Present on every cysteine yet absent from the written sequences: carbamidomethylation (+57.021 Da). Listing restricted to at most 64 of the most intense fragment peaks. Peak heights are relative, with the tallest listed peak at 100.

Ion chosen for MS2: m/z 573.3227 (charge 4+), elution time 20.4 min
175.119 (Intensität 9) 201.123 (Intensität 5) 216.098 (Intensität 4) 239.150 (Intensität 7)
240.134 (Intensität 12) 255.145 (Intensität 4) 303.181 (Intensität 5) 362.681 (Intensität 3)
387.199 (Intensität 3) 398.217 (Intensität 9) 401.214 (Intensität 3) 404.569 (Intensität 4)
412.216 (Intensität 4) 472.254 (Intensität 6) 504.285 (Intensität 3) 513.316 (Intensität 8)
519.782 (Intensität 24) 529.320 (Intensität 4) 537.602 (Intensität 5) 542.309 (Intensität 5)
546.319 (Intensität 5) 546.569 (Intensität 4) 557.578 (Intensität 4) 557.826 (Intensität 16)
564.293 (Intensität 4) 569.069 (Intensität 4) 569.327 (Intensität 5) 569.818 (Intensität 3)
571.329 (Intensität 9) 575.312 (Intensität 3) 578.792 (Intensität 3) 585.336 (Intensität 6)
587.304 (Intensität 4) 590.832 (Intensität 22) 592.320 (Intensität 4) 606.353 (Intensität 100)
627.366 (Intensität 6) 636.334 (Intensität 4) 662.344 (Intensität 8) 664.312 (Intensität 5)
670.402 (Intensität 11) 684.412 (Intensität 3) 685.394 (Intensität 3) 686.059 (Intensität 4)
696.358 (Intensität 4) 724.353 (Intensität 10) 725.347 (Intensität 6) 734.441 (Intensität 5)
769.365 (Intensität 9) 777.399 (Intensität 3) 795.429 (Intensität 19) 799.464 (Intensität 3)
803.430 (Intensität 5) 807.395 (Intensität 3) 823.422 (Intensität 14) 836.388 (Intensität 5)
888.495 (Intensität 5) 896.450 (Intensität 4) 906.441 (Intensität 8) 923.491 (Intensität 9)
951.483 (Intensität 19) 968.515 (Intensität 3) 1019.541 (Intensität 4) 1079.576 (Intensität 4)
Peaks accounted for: none made
Top hit: no confident match

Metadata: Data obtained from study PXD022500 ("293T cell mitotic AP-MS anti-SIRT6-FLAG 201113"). Source organism: Homo sapiens. Protease used: trypsin. Fragmentation: HCD; instrument: Q Exactive HF.